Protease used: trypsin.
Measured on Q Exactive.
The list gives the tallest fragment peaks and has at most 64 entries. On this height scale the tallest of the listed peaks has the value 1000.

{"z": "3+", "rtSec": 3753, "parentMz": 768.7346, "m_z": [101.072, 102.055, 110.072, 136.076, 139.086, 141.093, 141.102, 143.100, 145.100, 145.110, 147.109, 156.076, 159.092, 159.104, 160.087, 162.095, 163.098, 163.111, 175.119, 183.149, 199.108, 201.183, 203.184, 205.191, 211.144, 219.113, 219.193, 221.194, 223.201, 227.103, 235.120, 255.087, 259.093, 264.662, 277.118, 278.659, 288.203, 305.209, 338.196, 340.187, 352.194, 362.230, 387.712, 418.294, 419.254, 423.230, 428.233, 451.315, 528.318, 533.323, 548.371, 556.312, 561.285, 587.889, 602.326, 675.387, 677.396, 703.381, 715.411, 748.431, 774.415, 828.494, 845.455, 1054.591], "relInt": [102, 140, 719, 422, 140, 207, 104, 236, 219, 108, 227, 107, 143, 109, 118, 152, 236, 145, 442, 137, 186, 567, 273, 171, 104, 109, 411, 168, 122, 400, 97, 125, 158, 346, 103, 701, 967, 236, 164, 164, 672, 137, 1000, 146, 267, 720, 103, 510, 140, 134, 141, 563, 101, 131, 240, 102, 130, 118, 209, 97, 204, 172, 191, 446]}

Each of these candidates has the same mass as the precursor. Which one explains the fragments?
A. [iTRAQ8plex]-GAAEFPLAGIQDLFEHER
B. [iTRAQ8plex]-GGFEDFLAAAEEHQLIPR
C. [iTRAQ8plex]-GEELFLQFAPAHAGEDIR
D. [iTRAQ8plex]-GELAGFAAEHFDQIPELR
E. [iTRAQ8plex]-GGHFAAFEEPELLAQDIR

Answer E: [iTRAQ8plex]-GGHFAAFEEPELLAQDIR.

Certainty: near certain
Fragment assignments: b5++ 387.712, y2 288.203, b6++ 423.230, imm(H) 110.072, b3++ 278.659, b4++ 352.194, b3 556.312, y9 1054.591, y1 175.119, EP internal 227.103, b2 419.254, y5 602.326, intact tag 305.209, y6 715.411, b5 774.415, b6 845.455, EP-CO internal 199.108, y7 828.494, PEL internal 340.187, EE internal 259.093, a3 528.318, imm(E) 102.055, b1 362.230, b4 703.381, FA internal 219.113, FE internal 277.118, a4 675.387, imm(Q) 101.072, b8++ 561.285